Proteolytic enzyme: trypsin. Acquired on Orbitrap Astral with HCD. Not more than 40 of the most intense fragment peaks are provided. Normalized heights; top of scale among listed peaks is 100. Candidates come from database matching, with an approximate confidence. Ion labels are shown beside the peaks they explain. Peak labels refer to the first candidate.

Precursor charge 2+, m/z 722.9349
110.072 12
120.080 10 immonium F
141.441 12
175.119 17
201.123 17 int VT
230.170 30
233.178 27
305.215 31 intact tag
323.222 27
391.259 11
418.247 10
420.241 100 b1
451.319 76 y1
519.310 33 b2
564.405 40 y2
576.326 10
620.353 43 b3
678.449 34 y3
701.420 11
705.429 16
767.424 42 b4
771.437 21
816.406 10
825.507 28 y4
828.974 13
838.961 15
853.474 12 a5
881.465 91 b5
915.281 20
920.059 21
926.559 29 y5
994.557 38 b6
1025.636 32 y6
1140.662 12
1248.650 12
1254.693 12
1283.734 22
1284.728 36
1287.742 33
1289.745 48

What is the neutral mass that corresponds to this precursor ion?
The expression (m/z − 1.00728) × 2 evaluates to 1443.855 Da.

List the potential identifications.
[TMTpro]-DVTFNLK[TMTpro]
Confidence in the match: 0.99

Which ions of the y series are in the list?
y1, y2, y3, y4, y5 and y6.

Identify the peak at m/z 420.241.
At m/z 420.241 the ion is b1, which denotes the first residue (D), charge 1+.